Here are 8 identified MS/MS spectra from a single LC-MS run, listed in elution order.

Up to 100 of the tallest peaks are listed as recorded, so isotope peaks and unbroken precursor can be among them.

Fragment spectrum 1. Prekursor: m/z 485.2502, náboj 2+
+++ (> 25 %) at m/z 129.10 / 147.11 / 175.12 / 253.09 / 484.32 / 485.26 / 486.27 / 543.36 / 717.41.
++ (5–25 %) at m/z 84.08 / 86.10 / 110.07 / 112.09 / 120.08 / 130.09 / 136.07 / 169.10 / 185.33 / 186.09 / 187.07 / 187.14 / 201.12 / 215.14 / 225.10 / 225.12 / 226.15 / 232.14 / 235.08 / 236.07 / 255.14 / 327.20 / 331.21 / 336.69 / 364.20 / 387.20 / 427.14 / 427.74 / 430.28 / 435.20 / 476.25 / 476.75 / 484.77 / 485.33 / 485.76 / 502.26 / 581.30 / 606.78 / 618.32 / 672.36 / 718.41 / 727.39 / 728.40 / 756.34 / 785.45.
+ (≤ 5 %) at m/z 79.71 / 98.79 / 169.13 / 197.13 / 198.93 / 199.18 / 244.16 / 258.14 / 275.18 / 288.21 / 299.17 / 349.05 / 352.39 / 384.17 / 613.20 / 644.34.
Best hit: DHC[+71.0371]IVVGR (90%)
Peak assignments: 175.12 -> y1, 232.14 -> y2, 331.21 -> y3, 430.28 -> y4, 543.36 -> y5, 717.41 -> y6, 427.74 -> y7++, 253.09 -> b2, 427.14 -> b3, 235.08 -> b2-H2O, 225.10 -> a2, 476.25 -> precursor-H2O++, 86.10 -> L/I immonium, 110.07 -> H immonium, 112.09 -> R-NH3 immonium, 476.75 -> precursor-H2O++ 13C, 718.41 -> y6 13C

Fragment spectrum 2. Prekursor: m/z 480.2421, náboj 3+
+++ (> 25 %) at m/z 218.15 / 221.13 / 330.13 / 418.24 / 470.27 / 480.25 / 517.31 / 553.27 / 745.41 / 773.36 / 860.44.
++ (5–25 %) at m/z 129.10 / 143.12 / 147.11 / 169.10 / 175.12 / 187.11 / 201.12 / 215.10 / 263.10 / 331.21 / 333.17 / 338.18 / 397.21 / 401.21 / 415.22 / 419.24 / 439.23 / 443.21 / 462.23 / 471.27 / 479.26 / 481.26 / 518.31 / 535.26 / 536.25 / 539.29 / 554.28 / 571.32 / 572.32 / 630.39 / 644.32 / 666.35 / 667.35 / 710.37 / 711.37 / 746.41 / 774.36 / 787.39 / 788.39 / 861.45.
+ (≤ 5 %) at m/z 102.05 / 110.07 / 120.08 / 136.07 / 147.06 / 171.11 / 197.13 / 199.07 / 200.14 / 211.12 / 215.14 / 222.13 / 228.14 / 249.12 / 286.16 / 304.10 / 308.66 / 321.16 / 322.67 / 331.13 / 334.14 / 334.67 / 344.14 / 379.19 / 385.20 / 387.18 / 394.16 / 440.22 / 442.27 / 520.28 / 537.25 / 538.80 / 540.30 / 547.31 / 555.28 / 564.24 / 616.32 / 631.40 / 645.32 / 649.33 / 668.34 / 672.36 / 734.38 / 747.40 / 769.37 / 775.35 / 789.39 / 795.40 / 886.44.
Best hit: ARLEC[+71.0371]EINTYR (90%)
Peak assignments: 175.12 -> y1, 338.18 -> y2, 439.23 -> y3, 553.27 -> y4, 666.35 -> y5, 795.40 -> y6, 470.27 -> b4, 644.32 -> b5, 773.36 -> b6, 387.18 -> b6++, 886.44 -> b7, 535.26 -> y4-H2O, 536.25 -> y4-NH3, 649.33 -> y5-NH3, 211.12 -> b2-NH3, 442.27 -> a4, 616.32 -> a5, 102.05 -> E immonium, 136.07 -> Y immonium, 471.27 -> b4 13C, 537.25 -> y4-NH3 13C, 554.28 -> y4 13C, 645.32 -> b5 13C, 667.35 -> y5 13C, 774.36 -> b6 13C

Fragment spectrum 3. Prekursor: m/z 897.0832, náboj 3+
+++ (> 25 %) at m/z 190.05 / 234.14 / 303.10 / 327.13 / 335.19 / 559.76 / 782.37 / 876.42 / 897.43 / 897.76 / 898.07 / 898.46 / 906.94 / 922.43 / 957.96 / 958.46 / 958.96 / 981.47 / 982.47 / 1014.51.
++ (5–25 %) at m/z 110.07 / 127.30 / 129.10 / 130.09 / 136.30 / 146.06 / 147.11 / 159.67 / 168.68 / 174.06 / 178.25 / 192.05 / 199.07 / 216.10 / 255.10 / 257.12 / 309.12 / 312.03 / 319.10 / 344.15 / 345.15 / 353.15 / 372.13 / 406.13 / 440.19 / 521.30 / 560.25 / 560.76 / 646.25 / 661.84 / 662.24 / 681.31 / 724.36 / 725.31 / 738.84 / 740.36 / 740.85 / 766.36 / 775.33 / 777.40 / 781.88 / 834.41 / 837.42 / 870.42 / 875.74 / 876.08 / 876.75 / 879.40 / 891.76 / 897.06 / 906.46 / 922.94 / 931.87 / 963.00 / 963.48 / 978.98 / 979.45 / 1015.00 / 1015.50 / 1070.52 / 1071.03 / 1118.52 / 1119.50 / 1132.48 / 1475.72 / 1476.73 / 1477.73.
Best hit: [+42.0106]-M[+15.9949]ESQQLSQHSPIFHGSAC[+71.0371]ASVTSK (90%)
Peak assignments: 147.11 -> y1, 234.14 -> y2, 335.19 -> y3, 521.30 -> y5, 766.36 -> y7, 837.42 -> y8, 981.47 -> y10, 1118.52 -> y11, 559.76 -> y11++, 1475.72 -> y14, 781.88 -> y15++, 957.96 -> y18++, 1014.51 -> y19++, 190.05 -> b1, 319.10 -> b2, 406.13 -> b3, 662.24 -> b5, 775.33 -> b6, 129.10 -> y1-H2O, 130.09 -> y1-NH3, 255.10 -> b2-CH4SO, 1119.50 -> b20-H2O++, 216.10 -> GSA internal, 110.07 -> H immonium, 958.46 -> y18++ 13C, 958.96 -> y18++ 13C2, 982.47 -> y10 13C, 1015.00 -> y19++ 13C, 1015.50 -> y19++ 13C2, 1476.73 -> y14 13C, 1477.73 -> y14 13C2

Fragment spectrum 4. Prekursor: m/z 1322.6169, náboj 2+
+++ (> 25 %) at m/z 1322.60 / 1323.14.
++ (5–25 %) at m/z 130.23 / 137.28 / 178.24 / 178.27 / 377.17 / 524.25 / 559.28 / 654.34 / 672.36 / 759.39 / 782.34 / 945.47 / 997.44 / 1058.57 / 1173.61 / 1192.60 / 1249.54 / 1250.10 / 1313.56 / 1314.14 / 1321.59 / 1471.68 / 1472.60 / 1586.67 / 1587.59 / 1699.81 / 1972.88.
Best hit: KAEETISWLDSNTTASKEEFDDK (90%)
Elemental formula: C113H174N28O45; Calculated mass: 2643.2188 Da; Matched intensity: 38%; Order not fixed by the main ion series: K1-T5, S11-A15, S16-K17, D21-K23
Peak assignments: 377.17 -> y3, 524.25 -> y4, 782.34 -> y6, 997.44 -> y8, 1471.68 -> y13, 1586.67 -> y14, 1699.81 -> y15, 1972.88 -> y17, 559.28 -> b5, 672.36 -> b6, 759.39 -> b7, 945.47 -> b8, 1058.57 -> b9, 654.34 -> b6-H2O

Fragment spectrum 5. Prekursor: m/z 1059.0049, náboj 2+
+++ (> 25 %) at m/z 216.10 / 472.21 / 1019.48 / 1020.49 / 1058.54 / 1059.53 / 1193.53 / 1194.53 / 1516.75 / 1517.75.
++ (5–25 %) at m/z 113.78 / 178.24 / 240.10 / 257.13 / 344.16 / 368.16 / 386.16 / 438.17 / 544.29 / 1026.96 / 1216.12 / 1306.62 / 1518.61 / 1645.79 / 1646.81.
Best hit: SQQQEPLLC[+71.0371]PSYQSYFK (90%)
Peak assignments: 544.29 -> y4, 1019.48 -> y8, 1193.53 -> y9, 1306.62 -> y10, 1516.75 -> y12, 1645.79 -> y13, 216.10 -> b2, 344.16 -> b3, 472.21 -> b4, 257.13 -> QQ internal, 1020.49 -> y8 13C, 1194.53 -> y9 13C, 1517.75 -> y12 13C, 1646.81 -> y13 13C

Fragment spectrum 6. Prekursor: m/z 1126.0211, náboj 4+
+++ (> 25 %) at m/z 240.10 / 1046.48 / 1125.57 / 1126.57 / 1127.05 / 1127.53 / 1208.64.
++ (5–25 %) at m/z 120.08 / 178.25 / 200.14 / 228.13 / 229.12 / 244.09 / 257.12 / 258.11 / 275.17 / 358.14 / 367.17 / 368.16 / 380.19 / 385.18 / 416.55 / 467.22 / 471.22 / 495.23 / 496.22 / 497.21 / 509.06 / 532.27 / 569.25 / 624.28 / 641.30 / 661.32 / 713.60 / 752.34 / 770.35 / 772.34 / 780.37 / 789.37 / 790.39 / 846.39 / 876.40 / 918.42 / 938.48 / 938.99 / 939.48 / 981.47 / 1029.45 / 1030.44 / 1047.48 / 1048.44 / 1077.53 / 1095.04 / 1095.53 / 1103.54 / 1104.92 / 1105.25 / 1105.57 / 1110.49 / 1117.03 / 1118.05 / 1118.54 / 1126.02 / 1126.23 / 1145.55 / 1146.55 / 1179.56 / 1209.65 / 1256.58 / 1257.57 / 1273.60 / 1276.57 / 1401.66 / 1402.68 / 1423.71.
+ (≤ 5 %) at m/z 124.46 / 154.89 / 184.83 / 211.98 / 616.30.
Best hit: NENLFLSDLSHFSADQEQQQQQQQQQQQVQEQEQEQK (90%)
Elemental formula: C186H286N58O73; Calculated mass: 4500.0450 Da; Matched intensity: 30%; Order not fixed by the main ion series: N1-E2, F5-L6, S7-Q26, Q34-E35, Q36-K37
Peak assignments: 275.17 -> y2, 532.27 -> y4, 661.32 -> y5, 789.37 -> y6, 918.42 -> y7, 1046.48 -> y8, 1145.55 -> y9, 1273.60 -> y10, 1401.66 -> y11, 1257.57 -> y31+++, 244.09 -> b2, 358.14 -> b3, 471.22 -> b4, 772.34 -> y6-NH3, 1029.45 -> y8-NH3, 1256.58 -> y10-NH3, 1126.02 -> precursor++++, 385.18 -> QQQ internal, 120.08 -> F immonium, 1030.44 -> y8-NH3 13C, 1047.48 -> y8 13C, 1146.55 -> y9 13C

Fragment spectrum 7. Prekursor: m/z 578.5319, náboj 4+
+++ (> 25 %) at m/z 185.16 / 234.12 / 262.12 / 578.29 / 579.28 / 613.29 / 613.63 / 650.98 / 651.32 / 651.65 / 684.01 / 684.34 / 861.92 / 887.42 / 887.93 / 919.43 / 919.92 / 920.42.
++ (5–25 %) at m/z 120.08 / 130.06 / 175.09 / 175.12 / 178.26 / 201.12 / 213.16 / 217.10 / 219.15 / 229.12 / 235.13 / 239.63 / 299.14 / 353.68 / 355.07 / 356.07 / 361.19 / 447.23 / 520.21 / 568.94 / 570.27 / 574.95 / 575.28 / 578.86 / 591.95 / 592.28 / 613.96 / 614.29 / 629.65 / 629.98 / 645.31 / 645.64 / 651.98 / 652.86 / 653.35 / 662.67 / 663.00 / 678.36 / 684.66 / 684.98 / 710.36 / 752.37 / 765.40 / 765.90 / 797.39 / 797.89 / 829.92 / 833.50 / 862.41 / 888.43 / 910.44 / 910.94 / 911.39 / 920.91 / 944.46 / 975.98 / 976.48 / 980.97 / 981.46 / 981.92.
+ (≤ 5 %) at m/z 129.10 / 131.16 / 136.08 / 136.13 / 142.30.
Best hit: NFVIDEC[+71.0371]DKVLEELDM[+15.9949]RR (90%)
Peak assignments: 175.12 -> y1, 239.63 -> y3++, 353.68 -> y5++, 652.86 -> y10++, 710.36 -> y11++, 797.39 -> y12++, 861.92 -> y13++, 574.95 -> y13+++, 919.43 -> y14++, 613.29 -> y14+++, 975.98 -> y15++, 650.98 -> y15+++, 684.01 -> y16+++, 262.12 -> b2, 361.19 -> b3, 575.28 -> y4-H2O, 765.40 -> y12-CH4SO++, 829.92 -> y13-CH4SO++, 910.44 -> y14-H2O++, 234.12 -> a2, 185.16 -> VI-CO internal, 201.12 -> ID-CO internal, 213.16 -> VI internal, 229.12 -> ID internal, 120.08 -> F immonium, 235.13 -> a2 13C, 613.63 -> y14+++ 13C, 613.96 -> y14+++ 13C2, 614.29 -> y14+++ 13C3, 651.32 -> y15+++ 13C, 651.65 -> y15+++ 13C2, 684.34 -> y16+++ 13C, 765.90 -> y12-CH4SO++ 13C, 797.89 -> y12++ 13C, 910.94 -> y14-H2O++ 13C, 919.92 -> y14++ 13C, 920.42 -> y14++ 13C2, 976.48 -> y15++ 13C

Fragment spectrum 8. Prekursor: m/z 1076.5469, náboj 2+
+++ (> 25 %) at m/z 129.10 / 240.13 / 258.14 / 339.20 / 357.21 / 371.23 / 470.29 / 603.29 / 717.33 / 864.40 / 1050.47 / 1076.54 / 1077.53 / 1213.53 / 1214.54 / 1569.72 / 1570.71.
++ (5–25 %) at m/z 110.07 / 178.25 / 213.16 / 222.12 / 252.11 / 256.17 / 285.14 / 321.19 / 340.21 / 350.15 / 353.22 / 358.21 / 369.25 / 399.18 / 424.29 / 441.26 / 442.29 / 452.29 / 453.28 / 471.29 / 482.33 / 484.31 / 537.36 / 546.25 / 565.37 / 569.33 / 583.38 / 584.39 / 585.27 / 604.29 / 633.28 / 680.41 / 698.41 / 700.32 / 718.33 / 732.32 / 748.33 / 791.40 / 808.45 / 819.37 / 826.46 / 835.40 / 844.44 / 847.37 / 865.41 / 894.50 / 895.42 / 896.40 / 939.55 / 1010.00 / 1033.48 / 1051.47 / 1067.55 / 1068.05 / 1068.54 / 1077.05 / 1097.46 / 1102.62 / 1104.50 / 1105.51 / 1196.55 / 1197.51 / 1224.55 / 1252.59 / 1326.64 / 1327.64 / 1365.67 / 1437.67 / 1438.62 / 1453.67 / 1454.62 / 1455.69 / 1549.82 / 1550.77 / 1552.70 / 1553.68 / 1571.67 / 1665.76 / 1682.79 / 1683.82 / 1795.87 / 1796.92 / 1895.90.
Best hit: EKVLLDQIYWFNHFSNV (99%)
Elemental formula: C103H146N24O27; Calculated mass: 2151.0789 Da; Matched intensity: 61%; Order not fixed by the main ion series: E1-K2, H13-V17
Peak assignments: 603.29 -> y5, 717.33 -> y6, 864.40 -> y7, 1050.47 -> y8, 1213.53 -> y9, 1326.64 -> y10, 1569.72 -> y12, 1682.79 -> y13, 1795.87 -> y14, 258.14 -> b2, 357.21 -> b3, 470.29 -> b4, 583.38 -> b5, 698.41 -> b6, 826.46 -> b7, 939.55 -> b8, 1102.62 -> b9, 1549.82 -> b12, 585.27 -> y5-H2O, 700.32 -> y6-NH3, 847.37 -> y7-NH3, 1437.67 -> y11-NH3, 1552.70 -> y12-NH3, 1665.76 -> y13-NH3, 240.13 -> b2-H2O, 339.20 -> b3-H2O, 452.29 -> b4-H2O, 453.28 -> b4-NH3, 565.37 -> b5-H2O, 808.45 -> b7-H2O, 1067.55 -> precursor-H2O++, 1068.05 -> precursor-NH3++, 1076.54 -> precursor++, 213.16 -> VL internal, 252.11 -> NH internal, 285.14 -> HF internal, 350.15 -> YW internal, 399.18 -> FNH internal, 110.07 -> H immonium, 340.21 -> b3-H2O 13C, 358.21 -> b3 13C, 471.29 -> b4 13C, 604.29 -> y5 13C, 865.41 -> y7 13C, 1051.47 -> y8 13C, 1214.54 -> y9 13C, 1327.64 -> y10 13C, 1570.71 -> y12 13C

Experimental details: The sample: organism: Saccharomyces cerevisiae. Proteins were subjected to digestion with trypsin. Which fragmentation method? HCD.